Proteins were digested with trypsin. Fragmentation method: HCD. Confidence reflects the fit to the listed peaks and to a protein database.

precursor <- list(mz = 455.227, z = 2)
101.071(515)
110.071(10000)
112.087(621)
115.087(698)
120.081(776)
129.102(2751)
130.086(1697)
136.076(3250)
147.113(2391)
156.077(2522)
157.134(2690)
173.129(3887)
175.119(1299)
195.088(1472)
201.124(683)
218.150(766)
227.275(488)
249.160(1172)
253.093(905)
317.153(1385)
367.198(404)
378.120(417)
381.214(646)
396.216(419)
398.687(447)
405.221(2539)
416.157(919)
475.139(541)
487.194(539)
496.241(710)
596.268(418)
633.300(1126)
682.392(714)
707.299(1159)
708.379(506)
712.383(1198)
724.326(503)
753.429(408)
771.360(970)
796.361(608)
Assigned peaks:
| m/z | ion |
|---|---|
| 147.113 | y1 +K |
| 218.150 | y2 +A |
| 381.214 | y3 +Y |
| 496.241 | y4 +D |
| 633.300 | y5 +H |
| 317.153 | y5 2+ |
| 796.361 | y6 +Y |
| 398.687 | y6 2+ |
| 129.102 | y1-H2O |
| 130.086 | y1-NH3 |
| 201.124 | y2-NH3 |
| 249.160 | a2 |
| 253.093 | int HD |
| 416.157 | int YHD |
| 487.194 | int HDYA |
| 110.071 | Imm-H |
| 136.076 | Imm-Y |
Best candidate: LYHDYAK
Probability correct: 0.99
Competing matches: none in contention
Modified residues: none | Bonds covered: 6 of 6 | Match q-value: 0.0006